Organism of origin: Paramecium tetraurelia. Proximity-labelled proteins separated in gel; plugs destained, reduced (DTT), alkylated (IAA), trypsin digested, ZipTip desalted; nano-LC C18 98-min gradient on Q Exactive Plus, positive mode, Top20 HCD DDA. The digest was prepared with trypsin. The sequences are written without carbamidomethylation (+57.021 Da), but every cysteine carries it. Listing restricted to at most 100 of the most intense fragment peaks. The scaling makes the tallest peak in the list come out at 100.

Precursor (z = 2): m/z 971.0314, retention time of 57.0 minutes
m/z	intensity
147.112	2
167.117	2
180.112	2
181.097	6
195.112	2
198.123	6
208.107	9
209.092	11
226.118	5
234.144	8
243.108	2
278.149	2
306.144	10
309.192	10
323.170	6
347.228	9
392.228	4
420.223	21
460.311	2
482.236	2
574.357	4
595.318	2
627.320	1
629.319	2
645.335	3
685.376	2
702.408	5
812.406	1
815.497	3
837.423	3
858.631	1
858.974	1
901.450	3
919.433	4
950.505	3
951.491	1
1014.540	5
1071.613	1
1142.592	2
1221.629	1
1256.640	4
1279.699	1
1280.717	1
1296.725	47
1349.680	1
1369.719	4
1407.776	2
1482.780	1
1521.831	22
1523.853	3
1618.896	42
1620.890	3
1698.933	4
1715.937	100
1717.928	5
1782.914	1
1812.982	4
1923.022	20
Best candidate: QPPPPQPQQQIQNILSK
Confidence: 0.99
Mods: none
Calculated monoisotopic mass: 1940.0480 Da
Precursor mass error: +0.1 ppm
Explained intensity: 78%
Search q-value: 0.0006
Source protein: PiggyBac transposable element-derived protein domain-containing protein (GSPATT00012475001, A0D1N4)
Peak annotations: y1 at 147.112, internal-PP-CO at 167.117, internal-PP at 195.112, a2 at 198.123, b2-H2O at 208.107, b2-NH3 at 209.092, b2 at 226.118, y2 at 234.144, internal-QN at 243.108, b3-NH3 at 306.144, b3 at 323.170, y3 at 347.228, a4 at 392.228, b4 at 420.223, y4 at 460.311, internal-QPQQ at 482.236, y5 at 574.357, internal-PQQQI at 595.318, b6-H2O at 627.320, b6 at 645.335, y6 at 702.408, y7 at 815.497, y9 at 1071.613, b11-H2O at 1221.629, y11-NH3 at 1279.699, y11 at 1296.725, b12-H2O at 1349.680, y13 at 1521.831, y14 at 1618.896, y15 at 1715.937, y16 at 1812.982